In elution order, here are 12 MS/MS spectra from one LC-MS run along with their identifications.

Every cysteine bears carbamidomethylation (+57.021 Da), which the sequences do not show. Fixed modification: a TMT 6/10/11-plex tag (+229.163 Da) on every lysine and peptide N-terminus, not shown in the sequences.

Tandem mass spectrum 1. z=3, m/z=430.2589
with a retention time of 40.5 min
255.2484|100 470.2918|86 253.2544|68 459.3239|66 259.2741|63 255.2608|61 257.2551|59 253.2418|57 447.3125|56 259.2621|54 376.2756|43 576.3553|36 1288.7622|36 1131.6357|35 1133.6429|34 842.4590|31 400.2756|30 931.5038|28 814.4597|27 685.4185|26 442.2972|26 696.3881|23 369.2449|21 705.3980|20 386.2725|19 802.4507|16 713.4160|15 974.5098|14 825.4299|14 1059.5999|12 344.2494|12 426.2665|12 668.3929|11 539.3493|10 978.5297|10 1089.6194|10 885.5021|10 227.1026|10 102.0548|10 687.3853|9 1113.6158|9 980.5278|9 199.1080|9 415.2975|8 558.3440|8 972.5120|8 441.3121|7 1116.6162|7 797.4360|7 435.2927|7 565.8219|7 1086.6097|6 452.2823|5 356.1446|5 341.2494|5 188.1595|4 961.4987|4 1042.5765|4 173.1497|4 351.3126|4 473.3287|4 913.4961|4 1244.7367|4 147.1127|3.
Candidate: RTPEEAK (confidence 99%)
Fragment annotation: {"b2-NH3": 470.2918, "a2": 459.3239, "y2": 447.3125, "y1": 376.2756, "y3": 576.3553, "parent": 1288.7622, "b5": 842.4590, "a5": 814.4597, "a4": 685.4185, "b4-NH3": 696.3881, "y4": 705.3980, "b1": 386.2725, "y5": 802.4507, "b4": 713.4160, "b5-NH3": 825.4299, "a6": 885.5021, "imm. E": 102.0548, "y4-H2O": 687.3853, "y3-H2O": 558.3440, "int. PEE": 356.1446, "b6": 913.4961}

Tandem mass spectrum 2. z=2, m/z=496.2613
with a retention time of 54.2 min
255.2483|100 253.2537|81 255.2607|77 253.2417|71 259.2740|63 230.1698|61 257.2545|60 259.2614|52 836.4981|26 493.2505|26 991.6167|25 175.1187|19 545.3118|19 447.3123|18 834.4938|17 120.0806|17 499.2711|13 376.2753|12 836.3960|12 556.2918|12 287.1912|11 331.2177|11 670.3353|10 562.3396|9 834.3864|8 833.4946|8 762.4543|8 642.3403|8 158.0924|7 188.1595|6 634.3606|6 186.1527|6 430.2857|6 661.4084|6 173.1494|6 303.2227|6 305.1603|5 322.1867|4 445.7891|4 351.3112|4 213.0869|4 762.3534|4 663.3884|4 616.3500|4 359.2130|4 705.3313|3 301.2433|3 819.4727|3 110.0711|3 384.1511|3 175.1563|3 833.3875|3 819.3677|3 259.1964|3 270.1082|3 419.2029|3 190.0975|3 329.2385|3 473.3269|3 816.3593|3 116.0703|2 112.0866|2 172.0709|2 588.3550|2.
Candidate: GPDGNFR (confidence 90%)
Fragment annotation: {"tag ion": 230.1698, "y4": 493.2505, "y1": 175.1187, "imm. F": 120.0806, "b3": 499.2711, "b4": 556.2918, "b1": 287.1912, "b5": 670.3353, "a5": 642.3403, "y1-NH3": 158.0924, "y2-NH3": 305.1603, "y2": 322.1867, "y6": 705.3313, "a1": 259.1964, "y3-NH3": 419.2029, "imm. R-NH3": 112.0866}

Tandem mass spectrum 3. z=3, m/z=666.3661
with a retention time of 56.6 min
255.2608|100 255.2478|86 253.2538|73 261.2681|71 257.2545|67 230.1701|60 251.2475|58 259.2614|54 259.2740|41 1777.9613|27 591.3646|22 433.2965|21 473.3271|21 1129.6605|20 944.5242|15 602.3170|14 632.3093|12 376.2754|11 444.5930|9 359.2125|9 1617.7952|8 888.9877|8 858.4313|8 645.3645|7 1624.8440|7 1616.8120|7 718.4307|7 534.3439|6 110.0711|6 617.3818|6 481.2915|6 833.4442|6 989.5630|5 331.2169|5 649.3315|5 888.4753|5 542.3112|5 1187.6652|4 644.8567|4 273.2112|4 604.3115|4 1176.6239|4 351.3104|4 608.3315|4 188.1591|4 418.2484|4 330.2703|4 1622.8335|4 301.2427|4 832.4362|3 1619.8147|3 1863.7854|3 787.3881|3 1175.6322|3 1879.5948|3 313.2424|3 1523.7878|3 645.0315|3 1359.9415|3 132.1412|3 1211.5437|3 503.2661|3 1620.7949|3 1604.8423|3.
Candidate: ESGEKPETM[+15.9949]TGK (confidence 90%)
Fragment annotation: {"tag ion": 230.1701, "y2": 433.2965, "y7-CH4SO": 944.5242, "b4": 632.3093, "y1": 376.2754, "b1": 359.2125, "y5-CH4SO": 718.4307, "y3": 534.3439, "y4-CH4SO": 617.3818, "b5": 989.5630, "a1": 331.2169, "a4": 604.3115, "b7^2+": 608.3315, "a2": 418.2484, "parent-CH4SO^3+": 645.0315, "b3": 503.2661}

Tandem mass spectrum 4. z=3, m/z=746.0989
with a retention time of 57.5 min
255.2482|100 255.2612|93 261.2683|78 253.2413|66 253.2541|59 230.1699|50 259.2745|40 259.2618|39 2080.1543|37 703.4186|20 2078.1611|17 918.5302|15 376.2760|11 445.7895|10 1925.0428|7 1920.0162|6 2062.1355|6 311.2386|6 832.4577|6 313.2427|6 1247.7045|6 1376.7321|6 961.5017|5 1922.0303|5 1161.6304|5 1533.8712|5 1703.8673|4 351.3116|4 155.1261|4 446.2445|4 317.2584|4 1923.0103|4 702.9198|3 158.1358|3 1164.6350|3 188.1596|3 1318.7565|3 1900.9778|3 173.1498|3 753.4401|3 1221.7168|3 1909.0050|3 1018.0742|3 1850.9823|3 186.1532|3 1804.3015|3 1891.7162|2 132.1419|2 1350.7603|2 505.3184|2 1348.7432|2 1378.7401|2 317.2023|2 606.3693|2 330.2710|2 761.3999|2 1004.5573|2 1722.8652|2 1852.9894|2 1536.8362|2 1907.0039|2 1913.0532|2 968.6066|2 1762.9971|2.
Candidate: SEKDKEEPTEK (confidence 90%)
Fragment annotation: {"tag ion": 230.1699, "y4": 703.4186, "b4": 918.5302, "y1": 376.2760, "y5": 832.4577, "y6": 961.5017, "b7": 1533.8712, "b2": 446.2445, "b6^2+": 702.9198, "y7": 1318.7565, "y2": 505.3184, "b1": 317.2023, "y3": 606.3693}

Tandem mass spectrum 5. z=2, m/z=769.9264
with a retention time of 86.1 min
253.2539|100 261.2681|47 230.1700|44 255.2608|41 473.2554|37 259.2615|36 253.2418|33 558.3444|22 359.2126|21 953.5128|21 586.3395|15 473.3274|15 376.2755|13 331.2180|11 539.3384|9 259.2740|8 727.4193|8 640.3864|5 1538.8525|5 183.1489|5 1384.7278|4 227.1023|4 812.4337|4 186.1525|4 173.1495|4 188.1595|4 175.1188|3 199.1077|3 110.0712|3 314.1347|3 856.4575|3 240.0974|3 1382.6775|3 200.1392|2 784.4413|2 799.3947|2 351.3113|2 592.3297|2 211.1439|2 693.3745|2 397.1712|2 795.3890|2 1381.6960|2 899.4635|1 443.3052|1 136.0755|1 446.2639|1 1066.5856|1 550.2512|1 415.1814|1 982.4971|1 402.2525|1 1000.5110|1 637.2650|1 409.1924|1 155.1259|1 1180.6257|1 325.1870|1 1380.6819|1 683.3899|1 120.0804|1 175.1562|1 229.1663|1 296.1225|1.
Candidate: ENLPESTYK (confidence 99%)
Fragment annotation: {"tag ion": 230.1700, "b2": 473.2554, "a3": 558.3444, "b1": 359.2126, "y6": 953.5128, "b3": 586.3395, "y1": 376.2755, "a1": 331.2180, "y2": 539.3384, "y4": 727.4193, "y3": 640.3864, "parent": 1538.8525, "b5": 812.4337, "int. PES": 314.1347, "y5": 856.4575, "a5": 784.4413, "b6": 899.4635, "imm. Y": 136.0755, "int. PEST": 415.1814, "b7-H2O": 982.4971, "b7": 1000.5110, "int. NLP": 325.1870, "b4": 683.3899, "int. PES-H2O": 296.1225}

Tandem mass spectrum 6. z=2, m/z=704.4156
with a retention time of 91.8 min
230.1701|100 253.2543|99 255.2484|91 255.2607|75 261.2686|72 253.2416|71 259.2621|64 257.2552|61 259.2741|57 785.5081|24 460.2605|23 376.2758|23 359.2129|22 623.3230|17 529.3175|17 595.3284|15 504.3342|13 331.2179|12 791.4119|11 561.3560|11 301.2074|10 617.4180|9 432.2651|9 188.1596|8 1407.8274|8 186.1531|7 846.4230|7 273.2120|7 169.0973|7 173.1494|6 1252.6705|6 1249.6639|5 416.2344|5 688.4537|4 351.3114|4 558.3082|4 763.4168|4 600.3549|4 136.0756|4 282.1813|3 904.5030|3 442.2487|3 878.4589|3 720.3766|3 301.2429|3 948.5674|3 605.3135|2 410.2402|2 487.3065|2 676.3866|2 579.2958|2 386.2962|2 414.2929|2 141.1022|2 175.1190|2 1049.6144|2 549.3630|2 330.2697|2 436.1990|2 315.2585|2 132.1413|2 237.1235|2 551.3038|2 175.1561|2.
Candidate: ETYPALQK (confidence 99%)
Fragment annotation: {"tag ion": 230.1701, "y5": 785.5081, "b2": 460.2605, "y1": 376.2758, "b1": 359.2129, "b3": 623.3230, "a3": 595.3284, "y2": 504.3342, "a1": 331.2179, "b5": 791.4119, "y3": 617.4180, "a2": 432.2651, "parent": 1407.8274, "y4": 688.4537, "a5": 763.4168, "imm. Y": 136.0756, "b6": 904.5030, "b2-H2O": 442.2487, "b4": 720.3766, "y6": 948.5674, "b3-H2O": 605.3135, "y2-NH3": 487.3065, "y7": 1049.6144}

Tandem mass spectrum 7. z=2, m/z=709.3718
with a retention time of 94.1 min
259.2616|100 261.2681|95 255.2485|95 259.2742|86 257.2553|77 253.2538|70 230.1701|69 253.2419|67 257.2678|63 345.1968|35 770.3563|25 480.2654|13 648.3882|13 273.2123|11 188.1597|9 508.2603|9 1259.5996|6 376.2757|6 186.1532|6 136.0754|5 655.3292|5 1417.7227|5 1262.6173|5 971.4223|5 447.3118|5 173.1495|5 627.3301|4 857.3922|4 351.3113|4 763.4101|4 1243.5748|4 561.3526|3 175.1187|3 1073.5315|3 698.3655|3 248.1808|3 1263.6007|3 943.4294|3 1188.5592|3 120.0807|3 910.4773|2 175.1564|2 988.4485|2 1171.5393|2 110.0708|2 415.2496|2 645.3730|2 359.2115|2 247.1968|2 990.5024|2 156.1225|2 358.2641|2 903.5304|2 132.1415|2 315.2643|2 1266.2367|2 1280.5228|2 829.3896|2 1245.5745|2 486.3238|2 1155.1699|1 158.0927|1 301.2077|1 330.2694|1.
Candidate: DYFDSNKA (confidence 90%)
Fragment annotation: {"tag ion": 230.1701, "b1": 345.1968, "b4": 770.3563, "a2": 480.2654, "y4": 648.3882, "b2": 508.2603, "imm. Y": 136.0754, "b3": 655.3292, "b6": 971.4223, "y2": 447.3118, "a3": 627.3301, "b5": 857.3922, "y5": 763.4101, "y3": 561.3526, "y7": 1073.5315, "a6": 943.4294, "imm. F": 120.0807, "y6": 910.4773, "a5": 829.3896}

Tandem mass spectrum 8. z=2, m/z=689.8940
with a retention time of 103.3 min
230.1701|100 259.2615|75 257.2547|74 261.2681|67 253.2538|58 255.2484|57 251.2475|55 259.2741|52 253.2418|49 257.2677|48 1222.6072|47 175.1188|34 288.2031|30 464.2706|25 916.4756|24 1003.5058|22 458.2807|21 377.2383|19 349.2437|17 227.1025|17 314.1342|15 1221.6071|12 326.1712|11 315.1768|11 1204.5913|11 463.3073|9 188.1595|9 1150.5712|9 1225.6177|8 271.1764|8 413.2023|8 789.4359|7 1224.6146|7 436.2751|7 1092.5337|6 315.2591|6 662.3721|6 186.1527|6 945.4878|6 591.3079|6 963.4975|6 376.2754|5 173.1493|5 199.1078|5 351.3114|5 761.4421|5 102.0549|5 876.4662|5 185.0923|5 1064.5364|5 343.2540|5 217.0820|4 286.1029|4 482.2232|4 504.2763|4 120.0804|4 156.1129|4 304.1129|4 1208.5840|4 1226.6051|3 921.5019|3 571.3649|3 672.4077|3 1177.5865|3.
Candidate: LDLTEDSK (confidence 90%)
Fragment annotation: {"tag ion": 230.1701, "b6": 916.4756, "b7": 1003.5058, "b2": 458.2807, "y2": 463.3073, "a1": 315.2591, "y1": 376.2754, "imm. E": 102.0549, "b1": 343.2540, "y6": 921.5019, "b3": 571.3649, "b4": 672.4077}
Probably co-isolated: FSPEVSSELR (2+), giving y1 175.1188, y2 288.2031, b2 464.2706, y4 504.2763, y5 591.3079, b5 789.4359, b6 876.4662, b7 963.4975, b8 1092.5337

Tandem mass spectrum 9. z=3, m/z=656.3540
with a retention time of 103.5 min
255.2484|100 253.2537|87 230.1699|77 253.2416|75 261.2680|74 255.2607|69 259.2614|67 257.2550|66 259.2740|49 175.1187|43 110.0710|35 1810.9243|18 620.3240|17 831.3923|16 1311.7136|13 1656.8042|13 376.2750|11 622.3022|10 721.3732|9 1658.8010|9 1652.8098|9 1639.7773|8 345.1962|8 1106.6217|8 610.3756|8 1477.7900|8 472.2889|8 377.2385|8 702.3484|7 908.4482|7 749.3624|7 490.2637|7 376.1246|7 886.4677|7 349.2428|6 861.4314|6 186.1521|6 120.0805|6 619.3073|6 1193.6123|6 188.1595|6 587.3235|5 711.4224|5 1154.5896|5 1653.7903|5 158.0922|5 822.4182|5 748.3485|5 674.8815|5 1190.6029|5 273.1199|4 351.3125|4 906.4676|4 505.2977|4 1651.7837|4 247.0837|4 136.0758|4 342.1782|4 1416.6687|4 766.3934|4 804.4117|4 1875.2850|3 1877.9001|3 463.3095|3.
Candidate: FQDEKLEEVTDR (confidence 90%)
Fragment annotation: {"tag ion": 230.1699, "y1": 175.1187, "b3": 620.3240, "a4": 721.3732, "b5": 1106.6217, "b8": 1477.7900, "b1": 377.2385, "b4": 749.3624, "y4": 490.2637, "a1": 349.2428, "y7": 861.4314, "imm. F": 120.0805, "y5": 619.3073, "y1-NH3": 158.0922, "y6": 748.3485, "b7^2+": 674.8815, "y2-NH3": 273.1199, "b2": 505.2977}

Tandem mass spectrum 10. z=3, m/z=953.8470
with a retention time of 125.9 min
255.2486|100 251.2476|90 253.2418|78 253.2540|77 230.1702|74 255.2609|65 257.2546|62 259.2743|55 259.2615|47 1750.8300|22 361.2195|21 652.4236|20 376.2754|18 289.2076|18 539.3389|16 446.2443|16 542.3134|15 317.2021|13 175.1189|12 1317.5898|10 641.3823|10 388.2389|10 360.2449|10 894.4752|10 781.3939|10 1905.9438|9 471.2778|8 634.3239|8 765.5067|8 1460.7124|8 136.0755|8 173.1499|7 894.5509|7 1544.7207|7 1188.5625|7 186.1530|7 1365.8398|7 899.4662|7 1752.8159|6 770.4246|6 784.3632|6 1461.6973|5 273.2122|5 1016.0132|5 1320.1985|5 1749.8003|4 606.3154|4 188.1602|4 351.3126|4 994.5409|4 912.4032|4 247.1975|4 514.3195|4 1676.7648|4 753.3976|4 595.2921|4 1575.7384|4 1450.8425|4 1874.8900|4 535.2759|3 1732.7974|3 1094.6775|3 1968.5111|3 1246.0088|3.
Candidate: SAM[+15.9949]AVEESSDEINKEILYK (confidence 90%)
Fragment annotation: {"tag ion": 230.1702, "y3": 652.4236, "y1": 376.2754, "a1": 289.2076, "y2": 539.3389, "b4-CH4SO": 542.3134, "b1": 317.2021, "b5-CH4SO": 641.3823, "b2": 388.2389, "a2": 360.2449, "b3-CH4SO": 471.2778, "y4": 765.5067, "imm. Y": 136.0755, "y5": 894.5509, "b13-CH4SO": 1544.7207, "b10-CH4SO": 1188.5625, "y7": 1365.8398, "b7-CH4SO": 899.4662, "b6-CH4SO": 770.4246, "b4": 606.3154, "b3": 535.2759}
Probably co-isolated: TDTSFIVESYGDSVR (2+), giving y1 175.1189, y3 361.2195, b2 446.2443, b4 634.3239, b5 781.3939, b6 894.4752, y8 912.4032

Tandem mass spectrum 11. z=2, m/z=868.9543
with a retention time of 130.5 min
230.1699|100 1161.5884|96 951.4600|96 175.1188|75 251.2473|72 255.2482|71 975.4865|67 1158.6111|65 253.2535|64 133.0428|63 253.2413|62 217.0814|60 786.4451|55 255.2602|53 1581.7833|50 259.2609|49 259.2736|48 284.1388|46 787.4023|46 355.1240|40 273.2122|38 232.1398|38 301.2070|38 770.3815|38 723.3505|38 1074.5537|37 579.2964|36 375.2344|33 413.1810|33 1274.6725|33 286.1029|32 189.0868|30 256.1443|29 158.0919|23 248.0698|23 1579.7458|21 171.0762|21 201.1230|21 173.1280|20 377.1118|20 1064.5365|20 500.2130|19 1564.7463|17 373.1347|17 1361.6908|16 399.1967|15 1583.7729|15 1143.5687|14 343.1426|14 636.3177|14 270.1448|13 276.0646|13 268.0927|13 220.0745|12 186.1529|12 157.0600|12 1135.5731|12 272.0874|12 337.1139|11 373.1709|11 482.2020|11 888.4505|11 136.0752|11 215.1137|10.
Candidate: AYDGSLDIAQLEGR (confidence 99%)
Fragment annotation: {"tag ion": 230.1699, "b7": 951.4600, "y1": 175.1188, "y11": 1158.6111, "y7": 786.4451, "a1": 273.2122, "y2": 232.1398, "b1": 301.2070, "b5": 723.3505, "b3": 579.2964, "y1-NH3": 158.0919, "b8": 1064.5365, "b4": 636.3177, "b9": 1135.5731, "int. DGSL": 373.1709, "imm. Y": 136.0752, "y2-NH3": 215.1137}

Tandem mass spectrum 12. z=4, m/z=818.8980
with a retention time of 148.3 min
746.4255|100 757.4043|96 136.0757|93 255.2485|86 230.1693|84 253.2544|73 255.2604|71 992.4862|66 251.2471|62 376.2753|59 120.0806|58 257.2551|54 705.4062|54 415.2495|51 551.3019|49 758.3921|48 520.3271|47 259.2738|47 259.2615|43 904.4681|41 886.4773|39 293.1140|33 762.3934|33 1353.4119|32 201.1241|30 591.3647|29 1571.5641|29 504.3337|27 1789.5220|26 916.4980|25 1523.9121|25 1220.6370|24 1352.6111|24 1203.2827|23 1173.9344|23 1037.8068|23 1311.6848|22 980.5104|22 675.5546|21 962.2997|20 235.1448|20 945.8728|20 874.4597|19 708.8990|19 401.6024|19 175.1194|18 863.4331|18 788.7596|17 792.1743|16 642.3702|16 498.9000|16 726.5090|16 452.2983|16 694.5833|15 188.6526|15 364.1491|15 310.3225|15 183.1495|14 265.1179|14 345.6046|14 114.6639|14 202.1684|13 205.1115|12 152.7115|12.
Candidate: AYSPNTEYVYEYEAQLATGM[+15.9949]PEGSK (confidence 90%)
Fragment annotation: {"y5": 746.4255, "imm. Y": 136.0757, "tag ion": 230.1693, "b7": 992.4862, "y1": 376.2753, "b3": 551.3019, "y3": 520.3271, "y7-CH4SO": 886.4773, "b5": 762.3934, "int. YEA": 364.1491}
Probably co-isolated: GQLNDFESTADIDINSQK (3+), giving b2 415.2495, y2 504.3337, y3 591.3647, y4 705.4062, b5 757.4043, b6 904.4681

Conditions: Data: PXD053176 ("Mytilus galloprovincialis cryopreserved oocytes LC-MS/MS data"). Sample from Mytilus galloprovincialis. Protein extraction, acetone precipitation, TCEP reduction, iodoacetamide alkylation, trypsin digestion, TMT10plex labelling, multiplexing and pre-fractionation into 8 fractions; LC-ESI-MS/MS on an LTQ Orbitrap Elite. Proteins were subjected to digestion with trypsin. Instrument: LTQ Orbitrap Elite.